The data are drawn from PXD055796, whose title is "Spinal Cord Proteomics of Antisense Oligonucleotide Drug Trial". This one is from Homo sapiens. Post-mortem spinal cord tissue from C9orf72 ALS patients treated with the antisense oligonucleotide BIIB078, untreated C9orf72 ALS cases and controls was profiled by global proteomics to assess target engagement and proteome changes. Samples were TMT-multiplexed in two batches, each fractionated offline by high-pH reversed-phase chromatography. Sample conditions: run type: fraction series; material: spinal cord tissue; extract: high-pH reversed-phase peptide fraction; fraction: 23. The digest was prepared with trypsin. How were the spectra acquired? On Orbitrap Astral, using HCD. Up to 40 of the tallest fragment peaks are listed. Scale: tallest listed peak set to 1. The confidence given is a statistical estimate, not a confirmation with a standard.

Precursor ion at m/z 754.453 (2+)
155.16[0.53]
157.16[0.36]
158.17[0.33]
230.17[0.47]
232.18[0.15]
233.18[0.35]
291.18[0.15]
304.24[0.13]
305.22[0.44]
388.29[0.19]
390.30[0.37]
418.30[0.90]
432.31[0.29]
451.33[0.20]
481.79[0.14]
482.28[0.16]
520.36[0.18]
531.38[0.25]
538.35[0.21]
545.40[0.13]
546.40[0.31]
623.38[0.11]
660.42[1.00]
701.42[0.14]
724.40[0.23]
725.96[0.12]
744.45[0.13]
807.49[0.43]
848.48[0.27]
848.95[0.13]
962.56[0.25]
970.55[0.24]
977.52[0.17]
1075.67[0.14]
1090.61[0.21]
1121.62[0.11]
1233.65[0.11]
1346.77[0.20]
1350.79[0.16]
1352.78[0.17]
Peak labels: 451.33 is y1 | 538.35 is y2 | 701.42 is y3 | 848.48 is y4 | 977.52 is y5 | 1090.61 is y6 | 418.30 is b1 | 531.38 is b2 | 660.42 is b3 | 807.49 is b4 | 970.55 is b5 | 390.30 is a1 | 305.22 is tag ion
Leading candidate: (+304.21)-ILEFYSK(+304.21) 0.99
Chemical formula: C60[13C]14H116N10[15N]4O18; Theoretical neutral mass: 1506.8943 Da; Cleavages seen: 6 of 6; Residues whose order the peaks leave open: none